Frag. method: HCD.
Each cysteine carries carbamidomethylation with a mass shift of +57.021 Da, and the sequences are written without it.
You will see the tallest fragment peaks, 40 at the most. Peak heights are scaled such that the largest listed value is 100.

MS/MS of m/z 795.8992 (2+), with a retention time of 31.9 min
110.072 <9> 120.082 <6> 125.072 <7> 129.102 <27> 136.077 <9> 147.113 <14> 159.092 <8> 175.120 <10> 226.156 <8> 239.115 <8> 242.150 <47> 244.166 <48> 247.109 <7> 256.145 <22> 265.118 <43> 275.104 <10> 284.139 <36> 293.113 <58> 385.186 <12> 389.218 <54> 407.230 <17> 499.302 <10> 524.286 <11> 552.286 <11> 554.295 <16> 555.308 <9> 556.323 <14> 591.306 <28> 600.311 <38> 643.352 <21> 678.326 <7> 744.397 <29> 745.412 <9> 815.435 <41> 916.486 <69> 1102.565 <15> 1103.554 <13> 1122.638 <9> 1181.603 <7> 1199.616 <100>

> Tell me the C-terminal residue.
It is arginine (R).

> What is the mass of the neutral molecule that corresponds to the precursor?
1589.784 Da; that is (m/z − 1.00728) times 2.

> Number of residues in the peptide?
Residue count: 15.

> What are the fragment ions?
y1 175.12
y5 499.30
y6 556.32
y7 643.35
y8 744.40
y9 815.44
y10 916.49
y11 1102.57
y12 1199.62
y12 2+ 600.31
b2 293.11
y12-H2O 1181.60
y12-H2O 2+ 591.31
b2-H2O 275.10
a2 265.12
internal PW-CO 256.15
internal PW 284.14
internal PWT 385.19
Y immonium 136.08
W immonium 159.09

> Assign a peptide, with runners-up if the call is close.
EYVPWTATSGPGGIR (very high)

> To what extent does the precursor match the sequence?
The computed m/z is 795.8992; the error is therefore 0.0 ppm.

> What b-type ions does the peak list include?
b2.

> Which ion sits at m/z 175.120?
The ion observed at m/z 175.120 is y1. It represents the last residue (R), charge 1+.

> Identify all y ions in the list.
y1, y5, y6, y7, y8, y9, y10, y11 and y12.